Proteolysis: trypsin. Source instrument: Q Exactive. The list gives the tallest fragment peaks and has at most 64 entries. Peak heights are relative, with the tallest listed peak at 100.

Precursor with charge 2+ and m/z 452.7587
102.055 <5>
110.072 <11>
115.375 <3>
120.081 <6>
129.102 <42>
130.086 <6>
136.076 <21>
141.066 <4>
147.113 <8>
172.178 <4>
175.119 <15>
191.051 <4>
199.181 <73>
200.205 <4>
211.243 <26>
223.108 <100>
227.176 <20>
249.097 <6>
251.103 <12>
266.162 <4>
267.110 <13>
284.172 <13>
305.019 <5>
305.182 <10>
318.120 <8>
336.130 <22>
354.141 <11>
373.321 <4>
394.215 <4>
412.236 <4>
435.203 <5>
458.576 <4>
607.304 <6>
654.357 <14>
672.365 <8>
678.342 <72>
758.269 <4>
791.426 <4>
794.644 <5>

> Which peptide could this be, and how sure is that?
IIASSQSAK [very high]

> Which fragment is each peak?
a2 199.18
y7 678.34
y1-H2O 129.10
b2 227.18
y3 305.18
y1 147.11
y1-NH3 130.09
y6 607.30
y8 791.43

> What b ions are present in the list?
b2.

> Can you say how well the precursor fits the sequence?
The mass error is +0.3 ppm, as the calculated m/z is 452.7585.